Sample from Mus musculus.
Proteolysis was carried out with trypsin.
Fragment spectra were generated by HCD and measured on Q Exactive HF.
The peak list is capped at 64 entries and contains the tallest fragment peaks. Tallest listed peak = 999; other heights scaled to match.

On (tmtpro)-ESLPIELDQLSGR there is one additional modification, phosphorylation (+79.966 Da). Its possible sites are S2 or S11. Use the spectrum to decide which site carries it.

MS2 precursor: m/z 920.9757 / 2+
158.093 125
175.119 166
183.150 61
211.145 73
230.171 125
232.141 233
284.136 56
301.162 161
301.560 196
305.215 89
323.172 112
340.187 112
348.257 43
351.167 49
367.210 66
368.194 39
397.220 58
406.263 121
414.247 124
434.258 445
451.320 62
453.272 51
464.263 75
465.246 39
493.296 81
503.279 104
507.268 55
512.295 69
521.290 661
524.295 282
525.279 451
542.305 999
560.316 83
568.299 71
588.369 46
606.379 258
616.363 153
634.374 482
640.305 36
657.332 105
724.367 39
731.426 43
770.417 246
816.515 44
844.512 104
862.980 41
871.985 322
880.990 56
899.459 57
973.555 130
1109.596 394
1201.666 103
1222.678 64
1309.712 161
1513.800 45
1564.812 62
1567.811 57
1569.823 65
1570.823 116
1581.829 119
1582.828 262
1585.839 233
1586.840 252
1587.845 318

Take b2 at 521.290, b3 at 634.374 and b6 at 973.555: this evidence fits S11 and not S2. Answer: S11 ((tmtpro)-ESLPIELDQLS(ph)GR).

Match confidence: 99%
Identified fragments: {"158.09": "y1-NH3", "175.12": "y1", "183.15": "int(LP-CO)", "211.15": "int(LP)", "232.14": "y2", "301.16": "y3-H3PO4", "305.22": "intact tag", "340.19": "int(PIE)", "406.26": "a1", "414.25": "y4-H3PO4", "434.26": "b1", "453.27": "int(LPIE)", "493.30": "a2", "503.28": "b2-H2O", "521.29": "b2", "542.31": "y5-H3PO4", "568.30": "int(PIELD)", "606.38": "a3", "616.36": "b3-H2O", "634.37": "b3", "657.33": "y6-H3PO4", "731.43": "b4", "770.42": "y7-H3PO4", "816.52": "a5", "844.51": "b5", "871.99": "precursor-H3PO4++", "899.46": "y8-H3PO4", "973.56": "b6", "1109.60": "y10-H3PO4", "1201.67": "b8", "1222.68": "y11-H3PO4", "1309.71": "y12-H3PO4"}